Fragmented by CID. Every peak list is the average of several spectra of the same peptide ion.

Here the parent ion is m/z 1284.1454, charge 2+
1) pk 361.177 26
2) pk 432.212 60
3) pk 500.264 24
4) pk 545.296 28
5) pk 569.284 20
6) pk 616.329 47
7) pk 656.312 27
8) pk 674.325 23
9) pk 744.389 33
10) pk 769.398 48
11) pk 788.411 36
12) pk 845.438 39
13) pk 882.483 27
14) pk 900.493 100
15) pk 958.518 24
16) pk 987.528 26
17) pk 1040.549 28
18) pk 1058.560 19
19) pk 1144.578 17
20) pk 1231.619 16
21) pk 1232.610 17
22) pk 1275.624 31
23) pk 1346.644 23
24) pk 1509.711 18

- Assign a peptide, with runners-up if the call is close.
  ISEVASSLISAYDSGELTQALAEGR (near certain)

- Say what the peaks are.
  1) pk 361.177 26 y3
2) pk 432.212 60 y4
3) pk 500.264 24 b5
4) pk 545.296 28 y5
5) pk 569.284 20 b6-18
6) pk 616.329 47 y6
7) pk 656.312 27 b7-18
8) pk 674.325 23 b7
9) pk 744.389 33 y7
10) pk 769.398 48 b8-18
11) pk 788.411 36 none
12) pk 845.438 39 y8
13) pk 882.483 27 b9-18
14) pk 900.493 100 b9
15) pk 958.518 24 y9
16) pk 987.528 26 b10
17) pk 1040.549 28 b11-18
18) pk 1058.560 19 b11
19) pk 1144.578 17 y11
20) pk 1231.619 16 y12
21) pk 1232.610 17 y12 13C
22) pk 1275.624 31 precursor-17(2+)
23) pk 1346.644 23 y13
24) pk 1509.711 18 y14

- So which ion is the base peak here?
  The m/z 900.493 peak is b9, meaning the first 9 residues (ISEVASSLI), charge 1+.